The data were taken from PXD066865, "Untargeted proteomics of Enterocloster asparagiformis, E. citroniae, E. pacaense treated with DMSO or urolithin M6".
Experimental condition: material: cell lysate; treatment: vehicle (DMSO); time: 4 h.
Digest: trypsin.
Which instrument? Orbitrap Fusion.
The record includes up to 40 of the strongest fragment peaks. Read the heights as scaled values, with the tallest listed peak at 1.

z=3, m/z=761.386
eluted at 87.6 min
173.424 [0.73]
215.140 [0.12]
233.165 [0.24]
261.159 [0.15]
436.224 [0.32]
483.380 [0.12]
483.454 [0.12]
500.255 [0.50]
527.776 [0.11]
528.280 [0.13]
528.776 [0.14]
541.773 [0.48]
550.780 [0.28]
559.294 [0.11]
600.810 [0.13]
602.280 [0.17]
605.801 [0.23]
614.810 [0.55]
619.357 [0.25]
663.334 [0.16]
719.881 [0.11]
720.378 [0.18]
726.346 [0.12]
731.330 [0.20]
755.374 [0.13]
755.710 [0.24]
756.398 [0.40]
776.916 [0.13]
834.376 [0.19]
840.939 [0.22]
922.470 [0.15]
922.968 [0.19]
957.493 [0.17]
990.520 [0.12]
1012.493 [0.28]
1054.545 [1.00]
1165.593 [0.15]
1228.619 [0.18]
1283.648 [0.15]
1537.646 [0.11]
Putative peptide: RLSVYHDQTQPLIEYYEK
Match confidence: confident, 99%
Other possibilities: none in contention
Formula: C104H156N26O32 | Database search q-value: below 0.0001 | Source protein: Adenylate kinase (adk, C0CVG6) | Position in protein: 193-210 | Organism: [Clostridium] asparagiforme
Fragment ions:
602.280,y4
731.330,y5
957.493,y7
1054.545,y8
527.776,y8^2+
1283.648,y10
619.357,b5
436.224,b7^2+
500.255,b8^2+
550.780,b9^2+
1228.619,b10
614.810,b10^2+
663.334,b11^2+
719.881,b12^2+
840.939,b14^2+
922.470,b15^2+
541.773,b9-H2O^2+
605.801,b10-H2O^2+
755.710,parent-NH3^3+
528.280,y8^2+ M+1
720.378,b12^2+ M+1
922.968,b15^2+ M+1